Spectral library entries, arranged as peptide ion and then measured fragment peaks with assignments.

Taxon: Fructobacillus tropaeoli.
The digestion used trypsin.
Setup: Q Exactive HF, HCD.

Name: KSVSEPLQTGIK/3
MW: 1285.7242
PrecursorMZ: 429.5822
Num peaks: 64
56.050 5
60.045 2 imm(S)
70.066 100 imm(P)
72.081 9 imm(V)
73.047 3
74.061 8 y(1)²⁺
84.045 21 imm(E-H2O)
84.081 35 imm(K-NH3)
86.097 69 imm(L/I)
91.058 2
101.071 11 imm(Q)
102.055 17 imm(E)
104.053 5
110.072 5
115.087 8
129.102 20 y(1)-H2O
130.050 4
130.086 11 y(1)-NH3
136.075 11
143.082 3
143.118 2
145.097 3
147.112 20 y(1)
159.112 9 y(3)²⁺
173.092 2
175.090 3
183.149 8 internal PL-CO
187.108 3 internal SV
199.071 3 internal SE-H2O
199.180 6
203.084 4
207.113 2
211.145 3 internal PL
212.673 8
212.699 5
217.082 3 internal SE
230.114 3 internal QT
260.196 2 y(2)
274.123 2
297.193 2 b(3)-H2O
303.736 4
315.203 3 b(3)
317.218 5 y(3)
339.202 3 internal PLQ
355.199 3
359.028 13
382.208 2
384.224 8 b(4)-H2O
400.217 2 internal LQTG
402.233 5 b(4)
418.266 12 y(4)
463.252 3
495.257 3
511.291 2
513.265 9 b(5)-H2O
528.315 5 y(5)-H2O
529.297 10 y(5)-NH3
531.277 19 b(5)
546.325 10 y(5)
599.354 3
628.335 3 b(6)
632.337 4
659.405 5 y(6)
756.462 3 y(7)
Chance of being right: 0.99